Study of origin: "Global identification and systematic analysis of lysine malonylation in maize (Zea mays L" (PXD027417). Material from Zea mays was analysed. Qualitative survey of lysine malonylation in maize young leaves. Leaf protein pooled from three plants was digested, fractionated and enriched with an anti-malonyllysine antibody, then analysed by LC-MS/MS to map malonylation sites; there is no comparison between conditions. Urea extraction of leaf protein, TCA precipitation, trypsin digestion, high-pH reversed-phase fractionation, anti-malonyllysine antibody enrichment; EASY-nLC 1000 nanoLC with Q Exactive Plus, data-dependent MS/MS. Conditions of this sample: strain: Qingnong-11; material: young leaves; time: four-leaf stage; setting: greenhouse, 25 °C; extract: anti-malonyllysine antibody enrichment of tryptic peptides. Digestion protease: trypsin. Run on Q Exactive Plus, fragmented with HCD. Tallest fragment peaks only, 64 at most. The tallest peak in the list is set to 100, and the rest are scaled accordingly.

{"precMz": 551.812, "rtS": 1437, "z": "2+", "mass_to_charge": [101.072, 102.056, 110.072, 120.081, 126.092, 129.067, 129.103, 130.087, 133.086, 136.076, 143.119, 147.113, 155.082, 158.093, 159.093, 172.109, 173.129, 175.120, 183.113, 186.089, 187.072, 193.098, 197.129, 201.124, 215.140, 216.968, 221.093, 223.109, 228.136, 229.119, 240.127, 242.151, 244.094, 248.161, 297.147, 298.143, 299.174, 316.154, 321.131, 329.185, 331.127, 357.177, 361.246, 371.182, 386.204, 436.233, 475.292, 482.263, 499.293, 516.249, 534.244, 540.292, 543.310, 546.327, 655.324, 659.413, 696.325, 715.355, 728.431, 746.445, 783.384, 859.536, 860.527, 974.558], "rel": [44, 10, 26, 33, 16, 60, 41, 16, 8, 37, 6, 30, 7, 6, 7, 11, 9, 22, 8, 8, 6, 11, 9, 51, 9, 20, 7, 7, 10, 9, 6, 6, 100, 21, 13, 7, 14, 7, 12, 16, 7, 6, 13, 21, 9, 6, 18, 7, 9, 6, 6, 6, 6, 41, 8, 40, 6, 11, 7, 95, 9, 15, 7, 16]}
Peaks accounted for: 244.094 -> b3; 746.445 -> y7; 129.067 -> b2; 201.124 -> internal LS; 101.072 -> a2; 546.327 -> y5; 129.103 -> y1-18; 659.413 -> y6; 147.113 -> y1; 248.161 -> y2; 475.292 -> y4; 329.185 -> a4; 974.558 -> y9; 130.087 -> y1-17; 859.536 -> y8; 299.174 -> internal LAN; 361.246 -> y3; 228.136 -> internal NL; 229.119 -> internal DL; 173.129 -> internal LS-28; 215.140 -> internal LT; 197.129 -> internal LT-18; 386.204 -> internal SLAN; 186.089 -> internal AN; 183.113 -> internal LS-18; 298.143 -> internal DLS-18; 728.431 -> y7-18; 316.154 -> internal DLS; 860.527 -> y8 13C; 187.072 -> internal AD; 357.177 -> b4; 158.093 -> internal AN-28
Leading candidate: GADLSLANLTK (confidence 0.99)
Modified residues: none; Formula: C47H83N13O17; Calculated mass: 1101.6030 Da; Explained intensity: 67%; Bonds covered: 9 of 10; Neutral mass: 1101.609 Da; Order taken from the database: G1-A2